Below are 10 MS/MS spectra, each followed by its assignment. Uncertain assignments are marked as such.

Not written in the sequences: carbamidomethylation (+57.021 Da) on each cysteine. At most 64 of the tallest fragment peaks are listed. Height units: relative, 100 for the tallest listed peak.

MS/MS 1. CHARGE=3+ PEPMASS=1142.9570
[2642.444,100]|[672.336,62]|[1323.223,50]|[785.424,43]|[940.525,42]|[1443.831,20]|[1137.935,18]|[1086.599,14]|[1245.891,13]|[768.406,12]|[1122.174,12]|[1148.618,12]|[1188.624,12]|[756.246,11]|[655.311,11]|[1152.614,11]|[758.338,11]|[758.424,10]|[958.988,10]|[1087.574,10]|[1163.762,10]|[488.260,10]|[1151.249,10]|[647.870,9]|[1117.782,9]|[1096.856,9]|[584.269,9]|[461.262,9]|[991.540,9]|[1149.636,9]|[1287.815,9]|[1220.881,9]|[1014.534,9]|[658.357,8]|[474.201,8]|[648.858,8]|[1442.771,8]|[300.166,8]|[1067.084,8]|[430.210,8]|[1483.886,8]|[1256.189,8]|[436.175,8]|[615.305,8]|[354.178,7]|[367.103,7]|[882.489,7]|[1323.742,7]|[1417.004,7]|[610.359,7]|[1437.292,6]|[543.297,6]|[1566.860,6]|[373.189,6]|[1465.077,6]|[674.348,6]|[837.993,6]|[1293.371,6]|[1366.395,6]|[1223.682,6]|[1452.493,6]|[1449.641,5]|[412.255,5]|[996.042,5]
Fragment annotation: 940.525 is y9, 647.870 is y13^2, 1223.682 is y23^2, 2642.444 is y25 +PV, 1442.771 is y27^2 +EI, 430.210 is b4, 543.297 is b5 +L, 672.336 is b6 +E, 785.424 is b7 +I, 882.489 is b8 +P, 1067.084 is b19^2, 655.311 is b6-17, 768.406 is b7-17, 1086.599 is b20-18^2, 373.189 is internal QML
Plausible peptides:
#1 VAQMLEIPVLLTEHYPQGLGPTVPELGAQGLR [90%]
Monoisotopic mass: 3425.8381 Da | Explained intensity: 42% | Protein match: Isochorismatase domain-containing protein 2B (Isoc2b, Q9DCC7) | Residues: 47-78

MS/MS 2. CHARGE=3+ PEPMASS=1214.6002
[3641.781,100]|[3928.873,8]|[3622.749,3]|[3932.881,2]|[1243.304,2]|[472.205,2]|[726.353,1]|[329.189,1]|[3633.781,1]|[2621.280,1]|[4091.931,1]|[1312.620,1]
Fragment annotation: 329.189 is y3 +PGR, 726.353 is y7, 472.205 is b5, 3641.781 is precursor
Plausible peptides:
#1 GPTSEPLVIELLSQESNPGVHYEYYLPANDPGR [60%]

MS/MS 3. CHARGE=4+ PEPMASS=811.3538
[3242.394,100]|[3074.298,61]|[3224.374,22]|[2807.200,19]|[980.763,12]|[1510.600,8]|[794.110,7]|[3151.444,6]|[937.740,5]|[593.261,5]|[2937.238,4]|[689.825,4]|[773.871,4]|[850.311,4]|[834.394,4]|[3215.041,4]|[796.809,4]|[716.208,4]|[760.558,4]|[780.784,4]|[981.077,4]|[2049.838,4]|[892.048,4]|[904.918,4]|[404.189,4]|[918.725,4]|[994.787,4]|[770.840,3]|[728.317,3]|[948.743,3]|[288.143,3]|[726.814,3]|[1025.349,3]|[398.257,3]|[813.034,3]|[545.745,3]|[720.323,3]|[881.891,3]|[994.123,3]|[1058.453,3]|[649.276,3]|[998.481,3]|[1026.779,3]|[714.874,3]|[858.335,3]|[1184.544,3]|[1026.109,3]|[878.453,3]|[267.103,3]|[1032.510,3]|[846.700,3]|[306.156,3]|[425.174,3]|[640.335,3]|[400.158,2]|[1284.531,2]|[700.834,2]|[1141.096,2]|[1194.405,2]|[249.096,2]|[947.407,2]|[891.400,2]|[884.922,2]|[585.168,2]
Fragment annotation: 404.189 is y3 +CPK, 425.174 is y10^3, 2937.238 is y25, 3074.298 is y26 +H, 306.156 is b3 +APH, 593.261 is b6 +EGT, 288.143 is b3-18
Plausible peptides:
#1 APHEGTPSERPTEGVCTYCSHEIQDCPK [60%]

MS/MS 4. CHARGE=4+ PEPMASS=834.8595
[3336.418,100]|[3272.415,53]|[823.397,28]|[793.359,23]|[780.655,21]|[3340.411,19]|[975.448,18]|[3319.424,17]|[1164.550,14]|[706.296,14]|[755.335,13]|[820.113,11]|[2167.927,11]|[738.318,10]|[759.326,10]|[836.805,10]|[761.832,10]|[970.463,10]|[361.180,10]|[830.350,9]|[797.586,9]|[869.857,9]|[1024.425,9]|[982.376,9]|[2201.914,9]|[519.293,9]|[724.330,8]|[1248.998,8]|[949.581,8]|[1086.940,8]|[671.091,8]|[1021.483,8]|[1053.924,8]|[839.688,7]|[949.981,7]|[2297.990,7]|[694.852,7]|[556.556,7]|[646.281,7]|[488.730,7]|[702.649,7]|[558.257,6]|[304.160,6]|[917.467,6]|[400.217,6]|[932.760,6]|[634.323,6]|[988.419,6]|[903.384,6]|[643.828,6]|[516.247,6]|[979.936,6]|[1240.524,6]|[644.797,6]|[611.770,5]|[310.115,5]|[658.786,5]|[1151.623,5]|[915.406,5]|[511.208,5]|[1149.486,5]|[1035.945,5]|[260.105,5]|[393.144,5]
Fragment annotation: 304.160 is y2 +ER, 361.180 is y3 +G, 724.330 is y6 +TFD, 823.397 is y7 +V, 970.463 is y8 +F, 1164.550 is y10 +GH, 915.406 is y16^2, 975.448 is b7, 556.556 is b13^3, 1086.940 is b18^2, 1248.998 is b21-17^2, 830.350 is precursor-18^4, 3336.418 is precursor
Plausible peptides:
#1 RWECTNKPCM[+15.9949]GACVAYGDGHFVTFDGER [90%]
Monoisotopic mass: 3335.4005 Da | Explained intensity: 33% | Protein match: Mucin-2 (Muc5b, E9Q5I3) | Residues: 887-914

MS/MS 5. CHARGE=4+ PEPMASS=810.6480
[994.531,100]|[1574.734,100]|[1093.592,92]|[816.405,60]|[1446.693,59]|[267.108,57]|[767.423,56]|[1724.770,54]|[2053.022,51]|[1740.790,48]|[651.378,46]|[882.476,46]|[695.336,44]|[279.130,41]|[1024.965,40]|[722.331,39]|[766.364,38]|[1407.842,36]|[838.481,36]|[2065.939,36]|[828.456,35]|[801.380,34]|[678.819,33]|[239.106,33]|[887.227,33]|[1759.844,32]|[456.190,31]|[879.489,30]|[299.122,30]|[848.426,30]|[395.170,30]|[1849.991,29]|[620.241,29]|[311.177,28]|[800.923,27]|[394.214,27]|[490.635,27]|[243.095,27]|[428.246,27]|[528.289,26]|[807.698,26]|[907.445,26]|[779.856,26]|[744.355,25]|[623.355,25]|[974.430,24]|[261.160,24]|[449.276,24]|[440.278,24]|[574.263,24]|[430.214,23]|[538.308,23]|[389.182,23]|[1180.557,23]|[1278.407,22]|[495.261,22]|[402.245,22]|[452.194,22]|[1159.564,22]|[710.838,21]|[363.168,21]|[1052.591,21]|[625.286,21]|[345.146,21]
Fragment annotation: 538.308 is y4, 651.378 is y5 +L, 879.489 is y7 +LD, 994.531 is y8 +D, 1093.592 is y9 +V, 267.108 is b2 +EH, 395.170 is b3 +Q, 1574.734 is b13, 678.819 is b11-18^2, 1740.790 is b15-18
Plausible peptides:
#1 EHQPEEILFHNAEPSMGTVVDLDLFFPK [90%]
Monoisotopic mass: 3238.5645 Da | Explained intensity: 25% | Protein match: Leucine rich repeat containing 37 (Lrrc37, A2A9H6) | Residues: 2421-2448

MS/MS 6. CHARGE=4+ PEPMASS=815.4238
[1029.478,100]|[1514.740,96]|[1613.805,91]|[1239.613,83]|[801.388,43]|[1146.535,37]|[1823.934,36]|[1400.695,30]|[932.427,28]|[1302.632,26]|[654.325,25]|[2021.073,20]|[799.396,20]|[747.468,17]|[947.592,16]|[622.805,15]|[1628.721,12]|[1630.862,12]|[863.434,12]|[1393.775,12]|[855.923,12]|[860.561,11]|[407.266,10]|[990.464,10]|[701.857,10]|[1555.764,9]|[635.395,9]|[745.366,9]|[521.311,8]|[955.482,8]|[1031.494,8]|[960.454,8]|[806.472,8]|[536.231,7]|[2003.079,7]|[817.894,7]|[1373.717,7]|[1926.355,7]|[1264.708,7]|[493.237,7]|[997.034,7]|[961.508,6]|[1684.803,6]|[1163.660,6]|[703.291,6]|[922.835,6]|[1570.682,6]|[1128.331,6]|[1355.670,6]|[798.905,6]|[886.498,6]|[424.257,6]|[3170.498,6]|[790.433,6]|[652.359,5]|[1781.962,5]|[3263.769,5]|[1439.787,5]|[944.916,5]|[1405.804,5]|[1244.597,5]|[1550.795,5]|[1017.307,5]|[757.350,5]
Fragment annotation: 654.325 is y6, 801.388 is y7 +F, 932.427 is y8 +M, 1029.478 is y9 +P, 1239.613 is y11 +PL, 960.454 is b8, 1244.597 is b11 +GQV, 622.805 is b11^2, 1400.695 is b13 +GV, 1514.740 is b14 +N, 1613.805 is b15 +V, 855.923 is b16^2 +P, 1823.934 is b17 +I, 798.905 is b15-17^2, 407.266 is internal VPIP
Plausible peptides:
#1 KYAHM[+15.9949]VDVGQVGVNVPIPVPLPMFSFTGSR [90%]
Monoisotopic mass: 3257.6729 Da | Explained intensity: 57% | Protein match: Methylmalonate-semialdehyde/malonate-semialdehyde dehydrogenase [acylating], mitochondrial (Aldh6a1, Q9EQ20) | Residues: 459-488

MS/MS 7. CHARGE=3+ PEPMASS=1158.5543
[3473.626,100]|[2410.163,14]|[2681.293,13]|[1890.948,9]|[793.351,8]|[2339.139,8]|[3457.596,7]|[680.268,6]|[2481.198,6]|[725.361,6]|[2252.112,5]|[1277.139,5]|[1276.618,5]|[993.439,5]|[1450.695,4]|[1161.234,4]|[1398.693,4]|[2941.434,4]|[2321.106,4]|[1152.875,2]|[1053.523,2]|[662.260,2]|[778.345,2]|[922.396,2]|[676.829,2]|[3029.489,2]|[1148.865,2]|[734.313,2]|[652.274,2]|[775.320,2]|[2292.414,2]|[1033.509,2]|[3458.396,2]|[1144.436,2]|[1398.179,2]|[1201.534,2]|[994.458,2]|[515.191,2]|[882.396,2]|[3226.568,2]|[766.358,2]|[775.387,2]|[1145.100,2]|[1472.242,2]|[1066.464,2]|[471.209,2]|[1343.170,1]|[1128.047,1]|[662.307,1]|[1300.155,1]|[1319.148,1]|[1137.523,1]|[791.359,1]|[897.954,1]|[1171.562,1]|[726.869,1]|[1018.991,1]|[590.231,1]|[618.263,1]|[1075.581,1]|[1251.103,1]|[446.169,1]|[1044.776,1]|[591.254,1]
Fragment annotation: 778.345 is y6, 676.829 is y12^2, 725.361 is y13^2 +P, 1018.991 is y18^2, 2252.112 is y20 +TN, 2339.139 is y21 +S, 2410.163 is y22 +A, 2481.198 is y23 +A, 1276.618 is y24^2 +A, 2681.293 is y25 +E, 2941.434 is y27 +FL, 446.169 is b4, 680.268 is b6 +SF, 793.351 is b7 +L, 922.396 is b8 +E, 993.439 is b9 +A, 1398.179 is b27^2, 2321.106 is y21-18, 515.191 is b5-18, 662.260 is b6-18, 652.274 is a6, 1152.875 is precursor-17^3, 3473.626 is precursor, 1398.693 is b27^2+i
Plausible peptides:
#1 MDAQSFLEAAASTNFPTNKPPPPSPVVQDECK [90%]
Monoisotopic mass: 3472.6279 Da | Explained intensity: 71% | Protein match: A-kinase anchor protein 3 (Akap3, O88987) | Residues: 542-573

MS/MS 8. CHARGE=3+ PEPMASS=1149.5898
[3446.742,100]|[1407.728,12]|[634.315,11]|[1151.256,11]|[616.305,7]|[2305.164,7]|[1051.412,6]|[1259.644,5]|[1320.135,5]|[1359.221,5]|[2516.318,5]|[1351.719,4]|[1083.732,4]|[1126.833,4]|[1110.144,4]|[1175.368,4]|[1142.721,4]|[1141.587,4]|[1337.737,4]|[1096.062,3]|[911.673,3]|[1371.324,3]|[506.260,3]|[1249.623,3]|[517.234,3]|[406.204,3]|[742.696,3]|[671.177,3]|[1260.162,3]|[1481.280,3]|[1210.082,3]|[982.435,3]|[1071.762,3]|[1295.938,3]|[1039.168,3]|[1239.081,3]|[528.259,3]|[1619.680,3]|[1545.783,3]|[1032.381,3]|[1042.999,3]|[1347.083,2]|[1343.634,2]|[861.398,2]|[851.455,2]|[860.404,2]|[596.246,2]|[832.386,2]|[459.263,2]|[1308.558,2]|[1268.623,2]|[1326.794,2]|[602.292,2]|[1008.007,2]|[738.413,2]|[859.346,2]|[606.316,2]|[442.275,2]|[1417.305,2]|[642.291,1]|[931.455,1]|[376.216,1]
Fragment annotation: 442.275 is y4, 2516.318 is y23, 634.315 is b6, 860.404 is b8 +PE, 931.455 is b9 +A, 1141.587 is b11 +PL, 1337.737 is b13 +PV, 1096.062 is y20-18^2, 616.305 is b6-18, 3446.742 is precursor
Plausible peptides:
#1 VTGTQFPEAPLPVPCNPNDVSHGYVTVKPGIR [60%]

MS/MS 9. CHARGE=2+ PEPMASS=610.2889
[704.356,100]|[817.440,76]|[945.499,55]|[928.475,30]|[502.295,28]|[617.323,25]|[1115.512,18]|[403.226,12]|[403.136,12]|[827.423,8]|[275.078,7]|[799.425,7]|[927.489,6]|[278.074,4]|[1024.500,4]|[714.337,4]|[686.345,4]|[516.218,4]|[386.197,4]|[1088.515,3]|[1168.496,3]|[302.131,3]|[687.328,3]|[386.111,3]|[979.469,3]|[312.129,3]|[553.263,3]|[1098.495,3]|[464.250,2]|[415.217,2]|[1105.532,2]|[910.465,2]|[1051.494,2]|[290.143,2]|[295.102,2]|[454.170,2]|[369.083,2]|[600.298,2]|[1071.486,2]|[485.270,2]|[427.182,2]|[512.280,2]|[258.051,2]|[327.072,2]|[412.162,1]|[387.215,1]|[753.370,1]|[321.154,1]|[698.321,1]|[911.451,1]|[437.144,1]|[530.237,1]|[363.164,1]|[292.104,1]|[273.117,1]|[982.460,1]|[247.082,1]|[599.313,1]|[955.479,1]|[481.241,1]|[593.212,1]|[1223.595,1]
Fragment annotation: 290.143 is y2 +DR, 403.226 is y3 +L, 502.295 is y4 +V, 617.323 is y5 +D, 704.356 is y6 +S, 817.440 is y7 +L, 945.499 is y8 +Q, 1105.532 is y9 +C, 553.263 is y9^2, 275.078 is b2 +NC, 403.136 is b3 +Q, 516.218 is b4 +L, 273.117 is y2-17, 386.197 is y3-17, 485.270 is y4-17, 599.313 is y5-18, 600.298 is y5-17, 686.345 is y6-18, 687.328 is y6-17, 799.425 is y7-18, 927.489 is y8-18, 928.475 is y8-17, 464.250 is y8-18^2, 1088.515 is y9-17, 258.051 is b2-17, 386.111 is b3-17, 247.082 is a2, 302.131 is internal SDV, 415.217 is internal LSDV
Plausible peptides:
#1 NCQLSDVLDR [99%]
Monoisotopic mass: 1218.5663 Da | Explained intensity: 82% | Protein match: Lysozyme-like protein 4 (Lyzl4, Q9D925) | Residues: 129-138

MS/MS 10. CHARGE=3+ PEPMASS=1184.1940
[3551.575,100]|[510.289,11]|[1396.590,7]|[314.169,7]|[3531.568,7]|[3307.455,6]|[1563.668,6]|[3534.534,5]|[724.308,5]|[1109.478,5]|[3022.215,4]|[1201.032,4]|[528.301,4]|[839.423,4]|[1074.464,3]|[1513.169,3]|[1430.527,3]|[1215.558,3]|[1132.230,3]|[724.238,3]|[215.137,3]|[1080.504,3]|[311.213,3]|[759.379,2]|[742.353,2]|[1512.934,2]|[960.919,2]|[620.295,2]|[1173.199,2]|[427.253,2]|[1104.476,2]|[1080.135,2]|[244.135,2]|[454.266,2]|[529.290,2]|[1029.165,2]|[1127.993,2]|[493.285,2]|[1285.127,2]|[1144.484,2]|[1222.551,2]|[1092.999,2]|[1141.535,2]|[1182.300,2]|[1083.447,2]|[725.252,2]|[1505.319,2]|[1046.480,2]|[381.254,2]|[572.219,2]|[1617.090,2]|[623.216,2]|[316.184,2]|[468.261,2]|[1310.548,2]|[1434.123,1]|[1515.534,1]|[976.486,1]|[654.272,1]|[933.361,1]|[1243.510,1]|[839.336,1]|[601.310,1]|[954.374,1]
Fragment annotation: 724.308 is y6, 839.336 is y7 +D, 1109.478 is y10 +GVN, 1201.032 is y22^2, 1396.590 is y25^2 +EDF, 314.169 is b3 +ELA, 427.253 is b4 +L, 528.301 is b5 +T, 759.379 is b7 +CA, 510.289 is b5-18, 215.137 is a2
Plausible peptides:
#1 ELALTCAEDFFYTAHGGNTTIEGVNDADDFEK [90%]
Monoisotopic mass: 3549.5518 Da | Explained intensity: 19% | Protein match: Unconventional myosin-Vb (Myo5b, P21271) | Residues: 276-307

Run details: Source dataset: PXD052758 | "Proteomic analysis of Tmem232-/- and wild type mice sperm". Organism: Mus musculus. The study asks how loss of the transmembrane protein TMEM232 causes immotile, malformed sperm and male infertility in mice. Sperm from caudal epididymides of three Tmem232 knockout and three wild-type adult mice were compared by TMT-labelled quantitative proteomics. Proteolysis was carried out with trypsin. The experiment used timsTOF Pro as its mass spectrometer. Fragment m/z values are singly charged equivalents where a charge could be assigned, and as recorded otherwise.